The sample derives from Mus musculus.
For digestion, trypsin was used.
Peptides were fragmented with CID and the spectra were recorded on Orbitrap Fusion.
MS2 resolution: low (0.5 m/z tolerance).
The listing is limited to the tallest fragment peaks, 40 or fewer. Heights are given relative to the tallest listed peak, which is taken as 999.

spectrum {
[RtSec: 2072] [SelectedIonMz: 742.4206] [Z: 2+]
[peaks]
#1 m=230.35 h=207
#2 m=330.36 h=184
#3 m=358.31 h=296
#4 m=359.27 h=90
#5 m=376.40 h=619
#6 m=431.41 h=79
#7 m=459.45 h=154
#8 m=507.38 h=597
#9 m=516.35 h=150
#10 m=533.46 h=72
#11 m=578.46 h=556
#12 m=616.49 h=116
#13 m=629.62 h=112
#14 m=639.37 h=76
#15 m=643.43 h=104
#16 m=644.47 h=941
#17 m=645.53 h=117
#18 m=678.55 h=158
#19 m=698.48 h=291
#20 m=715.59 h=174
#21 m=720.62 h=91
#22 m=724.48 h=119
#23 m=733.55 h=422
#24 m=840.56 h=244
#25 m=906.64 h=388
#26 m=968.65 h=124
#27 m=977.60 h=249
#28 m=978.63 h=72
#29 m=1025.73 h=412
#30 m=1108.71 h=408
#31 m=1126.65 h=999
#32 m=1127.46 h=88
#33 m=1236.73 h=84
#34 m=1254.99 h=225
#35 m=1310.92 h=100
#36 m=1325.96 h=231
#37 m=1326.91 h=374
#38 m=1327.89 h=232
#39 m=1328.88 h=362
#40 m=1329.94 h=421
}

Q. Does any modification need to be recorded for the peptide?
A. Yes (a TMT 6/10/11-plex tag on the N-terminus and a TMT 6/10/11-plex tag on K9).

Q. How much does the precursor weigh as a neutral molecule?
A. Mass (neutral) 1482.827 Da, computed as (m/z − 1.00728) × 2.

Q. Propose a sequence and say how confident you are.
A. [TMT6plex]-QTGQVYAMK[TMT6plex]
P(correct): 99%

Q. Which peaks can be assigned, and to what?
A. {"y1": 376.40, "y2": 507.38, "y3": 578.46, "y5": 840.56, "y6": 968.65, "y7": 1025.73, "y8": 1126.65, "b1": 358.31, "b2": 459.45, "b3": 516.35, "b4": 644.47, "b6": 906.64, "b7": 977.60, "b8": 1108.71, "y4-NH3": 724.48, "a1": 330.36, "a2": 431.41, "a4": 616.49, "prec-H2O 2+": 733.55, "b1 13C": 359.27, "b4 13C": 645.53, "b7 13C": 978.63, "y8 13C": 1127.46}

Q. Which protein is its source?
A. Myotonin-protein kinase (Dmpk, P54265), residues 92 to 100.

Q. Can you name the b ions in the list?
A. b1, b2, b3, b4, b6, b7 and b8.

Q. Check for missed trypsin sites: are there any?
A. Zero.